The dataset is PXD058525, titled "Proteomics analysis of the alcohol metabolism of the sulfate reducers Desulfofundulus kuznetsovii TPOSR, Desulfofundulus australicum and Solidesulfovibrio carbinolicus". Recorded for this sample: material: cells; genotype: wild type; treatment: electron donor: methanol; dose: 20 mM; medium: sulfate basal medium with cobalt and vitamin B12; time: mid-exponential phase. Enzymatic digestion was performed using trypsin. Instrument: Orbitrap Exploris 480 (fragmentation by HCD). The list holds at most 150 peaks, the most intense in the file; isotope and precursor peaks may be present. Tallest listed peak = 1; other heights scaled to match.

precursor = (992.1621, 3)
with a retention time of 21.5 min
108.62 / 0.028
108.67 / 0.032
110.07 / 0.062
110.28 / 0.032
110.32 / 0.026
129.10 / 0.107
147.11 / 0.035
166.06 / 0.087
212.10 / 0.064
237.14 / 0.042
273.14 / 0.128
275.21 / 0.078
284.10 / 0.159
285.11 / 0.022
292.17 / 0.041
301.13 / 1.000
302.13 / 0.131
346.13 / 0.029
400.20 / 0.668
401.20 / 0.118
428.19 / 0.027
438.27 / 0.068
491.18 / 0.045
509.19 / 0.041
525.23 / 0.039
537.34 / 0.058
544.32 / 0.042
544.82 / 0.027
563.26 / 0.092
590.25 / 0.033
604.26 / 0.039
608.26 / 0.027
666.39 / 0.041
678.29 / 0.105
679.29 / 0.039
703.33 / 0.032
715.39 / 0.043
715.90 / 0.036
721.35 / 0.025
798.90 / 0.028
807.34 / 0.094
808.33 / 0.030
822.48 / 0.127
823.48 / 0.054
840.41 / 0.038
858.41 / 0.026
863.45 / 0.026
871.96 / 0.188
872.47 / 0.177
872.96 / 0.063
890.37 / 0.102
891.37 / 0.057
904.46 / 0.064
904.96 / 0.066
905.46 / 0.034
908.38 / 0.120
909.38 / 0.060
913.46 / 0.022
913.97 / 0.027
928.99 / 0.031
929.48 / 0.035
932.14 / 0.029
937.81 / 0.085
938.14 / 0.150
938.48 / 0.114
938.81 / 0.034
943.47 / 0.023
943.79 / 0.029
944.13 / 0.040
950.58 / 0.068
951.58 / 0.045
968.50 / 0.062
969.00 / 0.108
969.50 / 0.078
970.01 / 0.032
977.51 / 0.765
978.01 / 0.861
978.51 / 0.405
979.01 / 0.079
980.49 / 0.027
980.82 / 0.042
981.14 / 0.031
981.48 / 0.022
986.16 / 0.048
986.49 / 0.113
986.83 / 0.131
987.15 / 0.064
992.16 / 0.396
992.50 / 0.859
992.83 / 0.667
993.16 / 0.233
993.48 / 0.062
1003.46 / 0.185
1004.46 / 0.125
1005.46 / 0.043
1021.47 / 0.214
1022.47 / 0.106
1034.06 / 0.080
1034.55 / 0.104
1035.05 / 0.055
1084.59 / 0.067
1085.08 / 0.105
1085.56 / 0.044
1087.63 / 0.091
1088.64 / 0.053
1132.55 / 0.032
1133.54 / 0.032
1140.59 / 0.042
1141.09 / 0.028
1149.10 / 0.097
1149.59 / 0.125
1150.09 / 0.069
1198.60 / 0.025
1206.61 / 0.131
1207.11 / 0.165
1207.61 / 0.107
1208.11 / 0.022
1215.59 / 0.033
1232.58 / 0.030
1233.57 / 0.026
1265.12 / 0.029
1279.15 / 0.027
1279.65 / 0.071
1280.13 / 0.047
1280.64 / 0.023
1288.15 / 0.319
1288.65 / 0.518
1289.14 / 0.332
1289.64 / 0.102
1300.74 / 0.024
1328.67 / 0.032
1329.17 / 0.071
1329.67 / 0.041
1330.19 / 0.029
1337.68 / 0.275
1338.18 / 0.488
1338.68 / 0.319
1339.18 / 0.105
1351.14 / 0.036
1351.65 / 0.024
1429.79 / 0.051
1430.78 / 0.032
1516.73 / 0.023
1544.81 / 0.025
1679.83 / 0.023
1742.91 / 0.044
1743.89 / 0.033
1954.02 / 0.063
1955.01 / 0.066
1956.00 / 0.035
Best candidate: YHVYDETIPNPTDENVHKGVEVYKK
Conf.: 99%
Molecular formula: C134H200N34O43
Explained intensity: 88%
Bonds covered: 21 of 24
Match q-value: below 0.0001
Protein match: L-threonine dehydrogenase (C3Y92_00550, A0A4P6HFU0)
Position in protein: 66-90
Observed mass: 2973.464 Da
Residues whose order the peaks leave open: P11-T12, N15-V16, G19-V20
What each peak is:
m/z 110.07: immonium H
m/z 129.10: y1-18
m/z 147.11: y1
m/z 212.10: PN internal
m/z 237.14: HV internal
m/z 273.14: a2
m/z 275.21: y2
m/z 292.17: YK internal
m/z 301.13: b2
m/z 302.13: b2+i
m/z 346.13: DET internal
m/z 400.20: b3
m/z 401.20: b3+i
m/z 438.27: y3
m/z 509.19: YDET internal
m/z 525.23: PNPTD internal
m/z 537.34: y4
m/z 544.32: y9^2
m/z 544.82: y9^2+i
m/z 563.26: b4
m/z 666.39: y5
m/z 678.29: b5
m/z 679.29: b5+i
m/z 715.39: y12^2
m/z 715.90: y12^2+i
m/z 807.34: b6
m/z 822.48: y7
m/z 823.48: y7+i
m/z 863.45: y15-17^2
m/z 871.96: y15^2
m/z 872.47: y15^2+i
m/z 890.37: b7-18
m/z 891.37: b7-18+i
m/z 908.38: b7
m/z 909.38: b7+i
m/z 928.99: y16^2
m/z 929.48: y16^2+i
m/z 937.81: y24^3
m/z 938.14: y24^3+i
m/z 938.48: y24^3+2i
m/z 938.81: y24^3+3i
m/z 950.58: y8
m/z 951.58: y8+i
m/z 968.50: y17-18^2
m/z 969.00: y17-17^2
m/z 969.50: y17-17^2+i
m/z 970.01: y17-17^2+2i
m/z 977.51: y17^2
m/z 978.01: y17^2+i
m/z 978.51: y17^2+2i
m/z 979.01: y17^2+3i
m/z 986.16: parent-18^3
m/z 986.49: parent-17^3
m/z 986.83: parent-17^3+i
m/z 992.16: parent^3
m/z 992.50: parent^3+i
m/z 992.83: parent^3+2i
m/z 993.16: parent^3+3i
m/z 1003.46: b8-18
m/z 1004.46: b8-18+i
m/z 1005.46: b8-18+2i
m/z 1021.47: b8
m/z 1022.47: b8+i
m/z 1034.06: y18^2
m/z 1034.55: y18^2+i
m/z 1035.05: y18^2+2i
m/z 1084.59: y19^2
m/z 1087.63: y9
m/z 1088.64: y9+i
m/z 1140.59: y20-17^2
m/z 1141.09: y20-17^2+i
m/z 1149.10: y20^2
m/z 1149.59: y20^2+i
m/z 1150.09: y20^2+2i
m/z 1206.61: y21^2
m/z 1207.11: y21^2+i
m/z 1207.61: y21^2+2i
m/z 1208.11: y21^2+3i
m/z 1232.58: b10
m/z 1279.15: y22-18^2
m/z 1279.65: y22-18^2+i
m/z 1288.15: y22^2
m/z 1288.65: y22^2+i
m/z 1289.14: y22^2+2i
m/z 1289.64: y22^2+3i
m/z 1300.74: y11
m/z 1328.67: y23-18^2
m/z 1329.17: y23-17^2
m/z 1329.67: y23-17^2+i
m/z 1337.68: y23^2
m/z 1338.18: y23^2+i
m/z 1338.68: y23^2+2i
m/z 1339.18: y23^2+3i
m/z 1429.79: y12
m/z 1544.81: y13
m/z 1742.91: y15
m/z 1954.02: y17
m/z 1955.01: y17+i
m/z 1956.00: y17+2i